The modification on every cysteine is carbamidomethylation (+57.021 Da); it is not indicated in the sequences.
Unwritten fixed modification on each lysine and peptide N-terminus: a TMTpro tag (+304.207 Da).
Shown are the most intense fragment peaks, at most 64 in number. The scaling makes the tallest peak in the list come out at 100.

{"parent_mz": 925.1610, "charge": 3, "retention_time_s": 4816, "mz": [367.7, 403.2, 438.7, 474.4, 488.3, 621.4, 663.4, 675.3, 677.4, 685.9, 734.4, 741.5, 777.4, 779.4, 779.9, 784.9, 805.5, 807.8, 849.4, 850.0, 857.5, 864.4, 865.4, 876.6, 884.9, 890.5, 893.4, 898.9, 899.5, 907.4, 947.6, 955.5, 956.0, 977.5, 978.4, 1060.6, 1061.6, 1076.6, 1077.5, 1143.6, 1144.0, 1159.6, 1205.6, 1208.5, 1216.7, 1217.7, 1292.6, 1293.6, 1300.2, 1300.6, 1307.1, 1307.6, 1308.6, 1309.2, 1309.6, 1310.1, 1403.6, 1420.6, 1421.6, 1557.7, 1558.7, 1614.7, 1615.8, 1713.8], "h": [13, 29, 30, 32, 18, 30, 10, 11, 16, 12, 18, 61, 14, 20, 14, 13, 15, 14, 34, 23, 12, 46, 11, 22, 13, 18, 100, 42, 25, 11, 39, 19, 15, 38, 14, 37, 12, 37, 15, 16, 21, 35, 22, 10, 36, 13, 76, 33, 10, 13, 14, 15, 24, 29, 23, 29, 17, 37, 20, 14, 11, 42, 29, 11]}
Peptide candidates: {"STGALAAALVGHQSEVLSSSDELAR": "99%"}
Molecular formula: C111[13C]7H198N32[15N]2O42; Theoretical neutral mass: 2772.4578 Da; Precursor mass error: +1.2 ppm; Backbone bonds with an ion: 18 of 24; Species: Streptomyces formicae; Precursor neutral mass: 2772.461 Da; Stretches of unproven order: S1-A4, S19-D21, L23-A24
Peak assignments:
mz,ion
367.7,b5 2+
438.7,b7 2+
474.4,b8 2+
488.3,y4
621.4,b4
677.4,b12 2+
734.4,b5
741.5,b13 2+
777.4,y7
779.4,y14 2+
784.9,b14 2+
805.5,b6
807.8,y15 2+
849.4,b15 2+
857.5,y16 2+
864.4,y8
865.4,y8 13C
876.6,b7
890.5,b16-NH3 2+ or b16-H2O 2+
898.9,b16 2+
947.6,b8
955.5,b17 2+
977.5,y9
978.4,y9 13C
1060.6,b9
1061.6,b9 13C
1076.6,y10
1077.5,y10 13C
1144.0,b21 2+
1159.6,b10
1205.6,y11
1208.5,b22 2+
1216.7,b11
1217.7,b11 13C
1292.6,y12
1293.6,y12 13C
1300.6,b24 2+
1403.6,y13-NH3
1420.6,y13
1421.6,y13 13C
1557.7,y14
1558.7,y14 13C
1614.7,y15
1615.8,y15 13C
1713.8,y16

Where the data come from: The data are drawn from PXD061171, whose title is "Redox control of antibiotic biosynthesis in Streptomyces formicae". Taxon: Streptomyces formicae. The digest was prepared with trypsin. The spectra come from Orbitrap Eclipse, and fragmentation was by CID. Low-resolution MS/MS; allow 0.5 m/z on fragment masses.